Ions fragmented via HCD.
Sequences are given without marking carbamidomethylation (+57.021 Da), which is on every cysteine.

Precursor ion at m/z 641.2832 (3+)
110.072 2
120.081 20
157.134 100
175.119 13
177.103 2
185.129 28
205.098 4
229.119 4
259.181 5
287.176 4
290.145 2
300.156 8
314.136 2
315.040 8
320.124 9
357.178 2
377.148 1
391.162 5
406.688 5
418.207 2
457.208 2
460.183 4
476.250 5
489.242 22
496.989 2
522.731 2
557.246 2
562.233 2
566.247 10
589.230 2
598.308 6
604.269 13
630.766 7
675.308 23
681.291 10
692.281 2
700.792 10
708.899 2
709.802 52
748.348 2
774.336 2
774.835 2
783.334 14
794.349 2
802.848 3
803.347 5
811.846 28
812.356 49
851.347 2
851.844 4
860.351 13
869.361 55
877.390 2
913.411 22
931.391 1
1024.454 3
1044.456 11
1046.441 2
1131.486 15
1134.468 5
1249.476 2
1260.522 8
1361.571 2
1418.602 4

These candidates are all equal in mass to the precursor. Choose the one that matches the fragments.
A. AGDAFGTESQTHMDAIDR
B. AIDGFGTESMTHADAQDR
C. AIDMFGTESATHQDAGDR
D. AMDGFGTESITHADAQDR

B, that is, AIDGFGTESMTHADAQDR.

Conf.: 0.99
Labelled peaks:
a_2 157.134
y_16(2+) 869.361
y_13(2+) 709.802
y_7 812.356
b_2 185.129
y_15(2+) 811.846
y_6 675.308
y_8 913.411
y_4 489.242
immonium F 120.081
y_10 1131.486
y_14(2+) 783.334
y_5 604.269
y_1 175.119
y_16-H2O(2+) 860.351
y_9 1044.456
y_10(2+) 566.247
y_13-H2O(2+) 700.792
y_12(2+) 681.291
int(DGF) 320.124
y_11 1260.522
b_3 300.156
y_11(2+) 630.766
y_15-H2O(2+) isotope 803.347
y_7(2+) 406.688
int(ID) 229.119
int(GF) 205.098
y_13 1418.602
y_15-H2O(2+) 802.848
y_2 290.145
y_12 1361.571
y_8(2+) 457.208
y_14-H2O(2+) isotope 774.835
immonium H 110.072
b_4 357.178
y_14-H2O(2+) 774.336
int(GF-CO) 177.103
y_3 418.207
y_9(2+) 522.731
y_10-H2O(2+) 557.246
y_7-H2O 794.349
int(DGFG) 377.148